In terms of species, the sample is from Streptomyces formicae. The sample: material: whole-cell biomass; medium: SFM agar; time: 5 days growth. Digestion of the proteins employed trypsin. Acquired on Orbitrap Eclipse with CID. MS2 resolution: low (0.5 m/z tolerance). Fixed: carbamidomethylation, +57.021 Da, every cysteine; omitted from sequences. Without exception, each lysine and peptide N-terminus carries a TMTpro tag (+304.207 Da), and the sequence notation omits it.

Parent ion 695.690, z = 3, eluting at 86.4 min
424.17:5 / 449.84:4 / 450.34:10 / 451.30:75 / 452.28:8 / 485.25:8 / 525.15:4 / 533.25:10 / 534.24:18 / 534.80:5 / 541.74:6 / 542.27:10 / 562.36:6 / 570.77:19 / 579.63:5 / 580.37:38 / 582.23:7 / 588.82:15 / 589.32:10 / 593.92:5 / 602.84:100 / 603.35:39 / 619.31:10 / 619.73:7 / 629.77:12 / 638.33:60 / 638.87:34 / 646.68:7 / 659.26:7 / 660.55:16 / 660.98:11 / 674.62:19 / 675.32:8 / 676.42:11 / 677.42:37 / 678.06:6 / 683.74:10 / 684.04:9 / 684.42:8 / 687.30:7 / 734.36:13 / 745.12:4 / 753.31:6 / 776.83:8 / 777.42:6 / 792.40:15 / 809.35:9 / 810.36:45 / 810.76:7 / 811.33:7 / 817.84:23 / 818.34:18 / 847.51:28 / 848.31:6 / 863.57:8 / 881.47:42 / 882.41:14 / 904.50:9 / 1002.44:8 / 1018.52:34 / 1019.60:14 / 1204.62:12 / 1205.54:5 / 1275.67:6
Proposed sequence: GWADLGNWADDEK (0.99)
PTMs: only the fixed ones | Elemental formula: C81[13C]14H139N19[15N]4O29 | Share of listed intensity explained: 63% | Protein: Xaa-Pro dipeptidyl-peptidase C-terminal domain-containing protein (KY5_7108, A0A291QKT7) | Stretches of unproven order: G1-A3
Annotation:
mz,ion
451.30,y(1)
580.37,y(2)
810.36,y(4)
881.47,y(5)
534.24,y(6)^2
619.73,y(8)^2
676.42,y(9)^2
619.31,b(3)
734.36,b(4)
847.51,b(5)
904.50,b(6)
1018.52,b(7)
1204.62,b(8)
602.84,b(8)^2
1275.67,b(9)
638.33,b(9)^2
753.31,b(11)^2
817.84,b(12)^2
562.36,y(2)-H2O
677.42,y(3)-H2O
792.40,y(4)-H2O
582.23,y(7)-H2O^2
593.92,b(8)-H2O^2
452.28,y(1)+i
848.31,b(5)+i
882.41,y(5)+i
1019.60,b(7)+i
1205.54,b(8)+i